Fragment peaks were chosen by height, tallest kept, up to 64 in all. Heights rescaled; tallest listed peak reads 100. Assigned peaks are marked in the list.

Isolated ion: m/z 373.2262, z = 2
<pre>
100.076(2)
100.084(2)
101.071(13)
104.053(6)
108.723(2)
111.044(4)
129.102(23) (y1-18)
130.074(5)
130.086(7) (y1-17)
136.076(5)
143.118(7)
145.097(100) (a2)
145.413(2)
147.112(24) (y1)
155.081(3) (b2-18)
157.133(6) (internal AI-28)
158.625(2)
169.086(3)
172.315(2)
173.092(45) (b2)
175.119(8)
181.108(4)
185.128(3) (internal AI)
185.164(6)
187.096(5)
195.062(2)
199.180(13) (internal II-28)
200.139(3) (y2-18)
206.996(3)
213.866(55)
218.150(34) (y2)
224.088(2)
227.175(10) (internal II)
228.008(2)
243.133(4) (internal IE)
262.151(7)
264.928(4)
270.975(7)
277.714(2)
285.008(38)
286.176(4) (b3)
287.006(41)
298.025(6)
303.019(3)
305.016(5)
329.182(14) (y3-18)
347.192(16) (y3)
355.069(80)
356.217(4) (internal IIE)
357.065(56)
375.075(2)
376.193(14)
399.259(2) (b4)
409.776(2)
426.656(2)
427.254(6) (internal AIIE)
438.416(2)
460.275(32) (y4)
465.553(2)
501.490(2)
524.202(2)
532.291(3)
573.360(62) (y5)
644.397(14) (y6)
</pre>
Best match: TAIIEAK - 99%
Formula: C33H60N8O11
Precursor error: -0.4 ppm
Organism: Synechocystis sp.

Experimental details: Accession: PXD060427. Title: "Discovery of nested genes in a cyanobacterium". This one is from Synechocystis sp. PCC 6803. Recorded for this sample: strain: PCC 6803 wild type; material: cells; genotype: wild type carrying rhamnose-inducible FLAG-tagged protein plasmid; medium: CD medium, high-density cultivation; time: 24 h after rhamnose induction; extract: anti-FLAG co-immunoprecipitation eluate. Digestion was done with trypsin. Measured on Q Exactive HF. These are deconvoluted peaks, so an ion of higher charge, the precursor included, can appear at its 1+ m/z.